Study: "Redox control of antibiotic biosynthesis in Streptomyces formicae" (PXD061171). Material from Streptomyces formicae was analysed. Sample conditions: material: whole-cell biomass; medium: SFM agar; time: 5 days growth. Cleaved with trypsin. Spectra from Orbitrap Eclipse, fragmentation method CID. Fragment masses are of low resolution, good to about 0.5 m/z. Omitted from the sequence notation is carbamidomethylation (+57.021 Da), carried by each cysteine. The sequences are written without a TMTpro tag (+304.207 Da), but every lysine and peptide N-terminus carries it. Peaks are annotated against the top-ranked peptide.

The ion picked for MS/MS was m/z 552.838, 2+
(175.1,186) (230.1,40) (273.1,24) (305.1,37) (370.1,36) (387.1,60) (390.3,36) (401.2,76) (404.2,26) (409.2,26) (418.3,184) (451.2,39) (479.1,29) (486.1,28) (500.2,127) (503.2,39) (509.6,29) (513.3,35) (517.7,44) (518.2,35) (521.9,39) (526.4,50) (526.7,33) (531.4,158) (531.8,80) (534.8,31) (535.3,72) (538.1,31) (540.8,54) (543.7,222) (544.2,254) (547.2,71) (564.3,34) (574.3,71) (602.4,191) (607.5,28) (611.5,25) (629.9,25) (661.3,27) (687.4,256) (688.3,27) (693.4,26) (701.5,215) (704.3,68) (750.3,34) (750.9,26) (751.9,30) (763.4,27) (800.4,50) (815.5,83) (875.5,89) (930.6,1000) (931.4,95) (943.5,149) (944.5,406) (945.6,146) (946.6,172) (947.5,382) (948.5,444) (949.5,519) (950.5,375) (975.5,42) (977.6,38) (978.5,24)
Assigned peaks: y1 = 175.1, y3 = 404.2, y4 = 503.2, y5 = 574.3, y6 = 687.4, b1 = 418.3, b2 = 531.4, b3 = 602.4, b4 = 701.5, b5 = 815.5, b6 = 930.6, y2-NH3 = 273.1, y3-NH3 = 387.1, b2-H2O = 513.3, a1 = 390.3, precursor-H2O^2 = 543.7, y6 13C = 688.3, b6 13C = 931.4
Best match: LLAVNDR
Reliability: confident
Also possible: -
Formula: C42[13C]7H86N12[15N]2O14 | Calculated monoisotopic mass: 1103.6623 Da | Share of listed intensity explained: 40% | Bonds covered: 6 of 6 | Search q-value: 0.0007